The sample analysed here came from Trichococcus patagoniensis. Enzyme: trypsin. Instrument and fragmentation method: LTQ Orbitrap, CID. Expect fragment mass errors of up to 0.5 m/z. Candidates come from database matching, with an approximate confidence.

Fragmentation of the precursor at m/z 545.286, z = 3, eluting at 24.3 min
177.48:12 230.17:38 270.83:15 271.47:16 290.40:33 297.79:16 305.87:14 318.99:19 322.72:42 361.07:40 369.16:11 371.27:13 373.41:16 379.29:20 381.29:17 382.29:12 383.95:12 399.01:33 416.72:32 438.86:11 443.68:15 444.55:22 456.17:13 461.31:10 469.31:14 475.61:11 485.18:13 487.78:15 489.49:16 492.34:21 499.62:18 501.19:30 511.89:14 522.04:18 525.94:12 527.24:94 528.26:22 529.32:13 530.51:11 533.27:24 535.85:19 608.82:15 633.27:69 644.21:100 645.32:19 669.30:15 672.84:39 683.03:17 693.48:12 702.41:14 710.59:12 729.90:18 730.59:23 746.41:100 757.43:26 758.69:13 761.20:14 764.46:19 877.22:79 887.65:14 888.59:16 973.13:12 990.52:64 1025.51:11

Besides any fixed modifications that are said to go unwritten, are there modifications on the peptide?
Nope.

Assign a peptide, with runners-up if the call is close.
GRAGGYAIMLPKEDR, secure

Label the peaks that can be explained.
[(290.40, "y2"), (322.72, "y5++"), (379.29, "y6++"), (399.01, "b5"), (501.19, "y8++"), (633.27, "b7"), (644.21, "y5"), (645.32, "y5 iso1"), (672.84, "b13++"), (730.59, "b14++"), (746.41, "b8"), (757.43, "y6"), (877.22, "b9"), (888.59, "y7"), (990.52, "b10")]

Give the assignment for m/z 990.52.
mz=990.52; ion=b10; description=the first 10 residues (GRAGGYAIML), charge 1+